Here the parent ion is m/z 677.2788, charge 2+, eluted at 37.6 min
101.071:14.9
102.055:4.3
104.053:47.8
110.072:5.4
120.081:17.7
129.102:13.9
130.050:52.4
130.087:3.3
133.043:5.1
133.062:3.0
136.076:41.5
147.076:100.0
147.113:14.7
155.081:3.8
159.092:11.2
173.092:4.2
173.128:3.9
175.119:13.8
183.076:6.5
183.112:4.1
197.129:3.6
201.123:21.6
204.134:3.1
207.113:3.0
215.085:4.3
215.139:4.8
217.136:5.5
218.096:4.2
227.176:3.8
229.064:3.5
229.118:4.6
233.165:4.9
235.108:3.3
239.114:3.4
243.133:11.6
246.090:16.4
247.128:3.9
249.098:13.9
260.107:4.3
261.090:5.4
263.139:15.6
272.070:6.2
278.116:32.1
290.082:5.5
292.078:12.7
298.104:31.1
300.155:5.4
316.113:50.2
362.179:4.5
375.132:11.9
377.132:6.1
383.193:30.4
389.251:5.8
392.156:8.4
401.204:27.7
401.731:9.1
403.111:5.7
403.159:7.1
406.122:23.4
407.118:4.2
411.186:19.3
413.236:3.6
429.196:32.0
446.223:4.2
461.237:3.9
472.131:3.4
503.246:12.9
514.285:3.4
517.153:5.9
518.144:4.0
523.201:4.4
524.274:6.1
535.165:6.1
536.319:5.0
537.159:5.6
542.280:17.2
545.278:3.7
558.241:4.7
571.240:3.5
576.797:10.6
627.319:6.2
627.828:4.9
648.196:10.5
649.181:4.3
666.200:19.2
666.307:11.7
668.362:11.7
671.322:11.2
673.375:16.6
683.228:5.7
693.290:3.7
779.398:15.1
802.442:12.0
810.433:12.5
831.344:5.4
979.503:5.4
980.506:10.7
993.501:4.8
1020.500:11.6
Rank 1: EADIIEC[Carbamidomethyl]MNMQ - 99%
Formula: C53H88N14O21S3 | Theoretical neutral mass: 1352.5411 Da | Error: +1.5 ppm | Bond coverage: 8 of 10 | Precursor neutral mass: 1352.543 Da | Specificity: one end was not made by the enzyme
Fragment matches: 147.076 (y1), 278.116 (y2), 392.156 (y3), 523.201 (y4), 683.228 (y5), 316.113 (b3), 429.196 (b4), 542.280 (b5), 671.322 (b6), 831.344 (b7), 130.050 (y1-NH3), 260.107 (y2-H2O), 261.090 (y2-NH3), 375.132 (y3-NH3), 666.200 (y5-NH3), 183.076 (b2-H2O), 298.104 (b3-H2O), 411.186 (b4-H2O), 524.274 (b5-H2O), 102.055 (a1), 173.092 (a2), 401.204 (a4), 514.285 (a5), 201.123 (int(DI-CO)), 215.139 (int(IE-CO)), 218.096 (int(MN-CO)), 227.176 (int(II)), 229.118 (int(DI)), 243.133 (int(IE)), 246.090 (int(MN)), 272.070 (int(EC[Carbamidomethyl]-H2O)), 290.082 (int(EC[Carbamidomethyl])), 292.078 (int(C[Carbamidomethyl]M)), 300.155 (int(ADI)), 377.132 (int(MNM)), 406.122 (int(C[Carbamidomethyl]MN)), 413.236 (int(ADII)), 535.165 (int(EC[Carbamidomethyl]MN)), 537.159 (int(C[Carbamidomethyl]MNM)), 101.071 (immonium Q), 104.053 (immonium M), 133.043 (immonium C(cam))

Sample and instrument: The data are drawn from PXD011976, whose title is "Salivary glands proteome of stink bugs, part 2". organism=Nezara viridula. The sample: material: salivary glands; sex and stage: mature female; extract: soluble protein extract, trypsin digest. The peptides come from proteins digested with trypsin. Analysis was carried out on Q Exactive Plus.